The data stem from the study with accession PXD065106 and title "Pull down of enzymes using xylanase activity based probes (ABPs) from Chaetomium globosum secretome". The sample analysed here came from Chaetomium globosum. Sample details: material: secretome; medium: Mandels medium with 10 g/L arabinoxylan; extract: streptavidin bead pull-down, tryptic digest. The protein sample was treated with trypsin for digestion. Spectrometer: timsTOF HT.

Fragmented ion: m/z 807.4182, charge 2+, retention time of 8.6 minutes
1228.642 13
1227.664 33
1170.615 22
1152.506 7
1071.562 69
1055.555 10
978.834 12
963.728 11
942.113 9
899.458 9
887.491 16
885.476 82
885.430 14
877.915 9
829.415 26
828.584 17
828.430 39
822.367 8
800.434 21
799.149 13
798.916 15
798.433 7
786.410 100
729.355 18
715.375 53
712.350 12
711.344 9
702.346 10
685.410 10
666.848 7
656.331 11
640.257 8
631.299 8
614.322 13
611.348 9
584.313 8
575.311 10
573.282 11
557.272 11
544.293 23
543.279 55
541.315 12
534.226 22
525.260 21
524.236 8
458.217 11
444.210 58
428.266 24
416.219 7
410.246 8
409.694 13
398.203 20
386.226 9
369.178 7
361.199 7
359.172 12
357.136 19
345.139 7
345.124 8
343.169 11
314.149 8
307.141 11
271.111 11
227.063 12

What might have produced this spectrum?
{"ATDVGVWVATADPVGR": "secure"}

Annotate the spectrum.
m/z 786.410: y(8)
m/z 885.476: y(9)
m/z 1071.562: b(11)
m/z 444.210: b(5)
m/z 543.279: b(6)
m/z 715.375: y(7)
m/z 828.430: b(8)
m/z 1227.664: y(12)
m/z 428.266: y(4)
m/z 1170.615: y(11)
m/z 800.434: a(8)
m/z 525.260: b(6)-18
m/z 729.355: b(7)
m/z 798.916: precursor-17^2+
m/z 614.322: y(6)
m/z 711.344: b(7)-18
m/z 899.458: b(9)
m/z 369.178: b(4)-18

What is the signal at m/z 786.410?
The peak at m/z 786.410 is the ion y(8), which here means the last 8 residues (ATADPVGR), charge 1+.

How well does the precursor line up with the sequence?
The theoretical value, m/z 807.4177, yields a relative error of +0.6 ppm.

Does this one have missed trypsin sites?
None present.